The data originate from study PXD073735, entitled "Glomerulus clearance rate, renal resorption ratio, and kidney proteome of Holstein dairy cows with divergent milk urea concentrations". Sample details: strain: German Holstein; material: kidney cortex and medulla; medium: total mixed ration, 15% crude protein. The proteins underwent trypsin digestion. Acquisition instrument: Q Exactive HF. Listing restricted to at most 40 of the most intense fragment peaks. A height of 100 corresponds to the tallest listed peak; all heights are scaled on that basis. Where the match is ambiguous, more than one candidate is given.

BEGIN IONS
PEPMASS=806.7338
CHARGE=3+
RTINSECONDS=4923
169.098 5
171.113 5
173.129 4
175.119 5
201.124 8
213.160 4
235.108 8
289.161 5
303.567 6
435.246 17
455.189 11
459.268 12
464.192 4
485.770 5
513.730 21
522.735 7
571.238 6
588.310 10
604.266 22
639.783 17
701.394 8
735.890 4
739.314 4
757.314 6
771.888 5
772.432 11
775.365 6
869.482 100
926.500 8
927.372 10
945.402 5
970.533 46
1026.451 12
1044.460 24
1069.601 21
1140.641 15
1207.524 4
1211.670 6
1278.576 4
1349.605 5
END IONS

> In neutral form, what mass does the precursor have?
The expression (m/z − 1.00728) × 3 evaluates to 2417.180 Da.

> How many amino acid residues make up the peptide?
Length: 24 residues.

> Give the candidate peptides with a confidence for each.
1) TPDEGAWTSVYAAVTPALEGLGGR (prob. 0.95)

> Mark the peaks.
169.098 int. PA | 171.113 a2+ | 173.129 int. VT-CO | 175.119 y1+ | 201.124 int. VT | 235.108 int. YA | 289.161 y3+ | 435.246 y9++ | 459.268 y5+ | 485.770 y10++ | 571.238 b6+ | 588.310 y6+ | 701.394 y7+ | 739.314 b7-H2O+ | 757.314 b7+ | 772.432 y8+ | 869.482 y9+ | 945.402 b9+ | 970.533 y10+ | 1026.451 b10-H2O+ | 1044.460 b10+ | 1069.601 y11+ | 1140.641 y12+ | 1207.524 b11+ | 1211.670 y13+ | 1278.576 b12+ | 1349.605 b13+

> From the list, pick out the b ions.
b6, b7, b9, b10, b11, b12 and b13.

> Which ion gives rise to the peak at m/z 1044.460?
The identity of the m/z 1044.460 peak is b10+: the first 10 residues (TPDEGAWTSV), charge 1+.